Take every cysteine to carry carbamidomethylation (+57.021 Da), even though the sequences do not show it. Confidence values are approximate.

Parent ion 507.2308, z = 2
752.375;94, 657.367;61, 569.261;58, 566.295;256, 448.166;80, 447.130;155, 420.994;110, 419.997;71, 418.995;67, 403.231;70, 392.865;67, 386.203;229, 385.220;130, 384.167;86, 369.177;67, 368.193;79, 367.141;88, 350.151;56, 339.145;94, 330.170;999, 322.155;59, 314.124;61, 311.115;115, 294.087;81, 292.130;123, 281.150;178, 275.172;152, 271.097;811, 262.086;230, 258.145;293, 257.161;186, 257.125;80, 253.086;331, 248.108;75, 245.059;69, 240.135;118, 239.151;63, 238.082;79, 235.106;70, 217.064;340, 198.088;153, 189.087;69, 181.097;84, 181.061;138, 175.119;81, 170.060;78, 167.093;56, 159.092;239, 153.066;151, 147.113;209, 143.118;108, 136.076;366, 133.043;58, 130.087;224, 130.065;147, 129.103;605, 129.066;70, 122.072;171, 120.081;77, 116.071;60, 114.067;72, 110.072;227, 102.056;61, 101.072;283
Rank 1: M(ox)NWYQQK [99%]
Modifications: oxidation on M1
Chemical formula: C45H64N12O13S
Precursor mass error: +3.3 ppm
Share of listed intensity explained: 39%
Bonds covered: 5 of 6
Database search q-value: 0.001
Neutral mass: 1012.447 Da
Termini: one end was not made by the enzyme
Order not shown by the fragments: M1-N2
Annotated peaks: {"y1 +K": 147.113, "y2 +Q": 275.172, "y3 +Q": 403.231, "y4 +Y": 566.295, "y5 +W": 752.375, "b2 +M(ox)N": 262.086, "b3 +W": 448.166, "y1-H2O": 129.103, "y1-NH3": 130.087, "y2-H2O": 257.161, "y2-NH3": 258.145, "y3-H2O": 385.220, "y3-NH3": 386.203, "b2-CH4SO": 198.088, "b2-NH3": 245.059, "b3-CH4SO": 384.167, "Imm-Q": 101.072, "Imm-Y": 136.076, "Imm-W": 159.092}

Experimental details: The sample was taken from Rattus norvegicus. Conditions of this sample: method: nanoLC-MS/MS, data-dependent acquisition, label-free. Protein cleavage by trypsin.